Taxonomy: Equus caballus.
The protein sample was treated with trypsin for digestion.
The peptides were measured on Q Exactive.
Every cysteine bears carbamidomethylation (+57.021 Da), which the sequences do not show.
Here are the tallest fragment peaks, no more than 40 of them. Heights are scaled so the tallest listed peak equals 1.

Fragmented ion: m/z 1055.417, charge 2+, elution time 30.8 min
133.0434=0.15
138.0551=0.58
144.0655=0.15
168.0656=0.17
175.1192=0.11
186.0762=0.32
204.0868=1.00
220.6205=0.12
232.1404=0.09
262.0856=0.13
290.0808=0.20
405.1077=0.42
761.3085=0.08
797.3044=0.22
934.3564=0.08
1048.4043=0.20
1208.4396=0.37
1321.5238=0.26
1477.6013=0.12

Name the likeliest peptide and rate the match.
CEDLDGVICGGHGTCSCGR
Conf.: 99%

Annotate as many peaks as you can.
175.1192,y1
232.1404,y2
797.3044,y7
934.3564,y8
1048.4043,y10
1208.4396,y11
1321.5238,y12
1477.6013,y14
290.0808,b2
405.1077,b3
133.0434,a1
262.0856,a2

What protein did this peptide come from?
Integrin beta-like protein 1 (ITGBL1, A0A9L0SZM1), residues 368 to 386.

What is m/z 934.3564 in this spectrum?
m/z 934.3564 is identified as y8, representing the last 8 residues (HGTCSCGR), charge 1+.

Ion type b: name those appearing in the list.
b2 and b3.